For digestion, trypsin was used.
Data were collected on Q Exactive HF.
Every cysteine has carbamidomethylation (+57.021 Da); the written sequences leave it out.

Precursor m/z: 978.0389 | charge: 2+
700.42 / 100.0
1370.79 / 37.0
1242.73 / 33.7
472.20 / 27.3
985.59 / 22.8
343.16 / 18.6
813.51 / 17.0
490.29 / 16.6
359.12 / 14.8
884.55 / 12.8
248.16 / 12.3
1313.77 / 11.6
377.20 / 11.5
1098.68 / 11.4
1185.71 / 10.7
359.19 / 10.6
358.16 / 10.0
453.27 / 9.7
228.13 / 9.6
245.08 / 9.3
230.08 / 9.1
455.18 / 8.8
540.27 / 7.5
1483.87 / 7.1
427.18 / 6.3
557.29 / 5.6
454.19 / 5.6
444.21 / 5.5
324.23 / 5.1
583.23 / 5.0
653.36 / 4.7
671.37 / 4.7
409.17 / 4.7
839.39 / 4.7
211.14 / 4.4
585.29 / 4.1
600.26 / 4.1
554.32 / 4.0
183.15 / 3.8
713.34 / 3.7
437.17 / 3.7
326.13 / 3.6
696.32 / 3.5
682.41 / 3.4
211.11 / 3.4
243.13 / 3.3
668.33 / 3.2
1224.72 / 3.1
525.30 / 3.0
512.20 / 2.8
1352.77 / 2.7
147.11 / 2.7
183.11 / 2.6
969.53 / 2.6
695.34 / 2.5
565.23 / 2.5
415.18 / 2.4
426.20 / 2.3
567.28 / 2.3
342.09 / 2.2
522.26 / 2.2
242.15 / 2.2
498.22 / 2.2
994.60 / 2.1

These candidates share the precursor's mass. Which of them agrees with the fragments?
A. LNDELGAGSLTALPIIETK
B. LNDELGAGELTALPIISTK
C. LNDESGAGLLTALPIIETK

(A)
Matched ions (b and y): 19 for A, 12 for B and 13 for C.

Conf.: 99%
Ions assigned:
y1 147.11
LP-28 internal 183.15
b2-17 211.11
LP internal 211.14
b2 228.13
ND internal 230.08
LGA internal 242.15
EL internal 243.13
DE internal 245.08
y2 248.16
LPI internal 324.23
b3-17 326.13
b3 343.16
DEL internal 358.16
NDE internal 359.12
y3-18 359.19
y3 377.20
DELG internal 415.18
a4 444.21
PIIE internal 453.27
b4-18 454.19
b4-17 455.18
b4 472.20
y4 490.29
PIIET internal 554.32
a5 557.29
b5-18 567.28
b5 585.29
y6-18 682.41
b7-18 695.34
b7-17 696.32
y6 700.42
b7 713.34
y7 813.51
b9-18 839.39
y8 884.55
precursor-17(2+) 969.53
y9 985.59
y10 1098.68
y11 1185.71
y12-18 1224.72
y12 1242.73
y13 1313.77
y14-18 1352.77
y14 1370.79
y15 1483.87